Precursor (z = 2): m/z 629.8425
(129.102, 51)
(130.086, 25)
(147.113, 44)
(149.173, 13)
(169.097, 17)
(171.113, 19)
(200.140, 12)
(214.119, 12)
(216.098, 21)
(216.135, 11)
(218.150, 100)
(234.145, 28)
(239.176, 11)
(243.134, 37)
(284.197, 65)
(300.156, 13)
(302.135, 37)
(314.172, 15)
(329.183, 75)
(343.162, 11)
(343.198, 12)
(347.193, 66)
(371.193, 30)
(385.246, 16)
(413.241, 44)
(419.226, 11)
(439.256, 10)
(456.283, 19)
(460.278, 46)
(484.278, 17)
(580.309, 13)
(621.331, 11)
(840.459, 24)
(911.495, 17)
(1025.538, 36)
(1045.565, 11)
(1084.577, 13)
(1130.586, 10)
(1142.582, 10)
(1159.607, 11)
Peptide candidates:
  VNEVRIEANSK: 99%
Monoisotopic mass: 1257.6677 Da
Precursor error: +2.2 ppm
Bonds covered: 7 of 10
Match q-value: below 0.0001
Source protein: Enhanced serine sensitivity protein SseB (HMPREF0397_0422, D5RB37)
Location: 144-154
Neutral mass: 1257.670 Da
Residues the ladder does not order: V4-E7
Annotation: {"y1": 147.11, "y2": 234.15, "y4": 419.23, "y9": 1045.57, "y10": 1159.61, "y10(2+)": 580.31, "b2": 214.12, "b3": 343.16, "b7": 840.46, "b8": 911.50, "b9": 1025.54, "y1-18": 129.10, "y1-17": 130.09, "y2-18": 216.14, "y10-17": 1142.58, "parent-17(2+)": 621.33, "int(IEA)": 314.17}

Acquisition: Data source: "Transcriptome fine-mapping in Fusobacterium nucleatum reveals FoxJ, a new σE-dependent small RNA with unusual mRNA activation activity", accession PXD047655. The sample was taken from Fusobacterium nucleatum subsp. nucleatum ATCC 23726. Sample details: strain: ATCC 23726; material: cells; genome: NZ_CP028109.1. The proteins underwent trypsin digestion. Peptides were fragmented with HCD and the spectra were recorded on Orbitrap Fusion.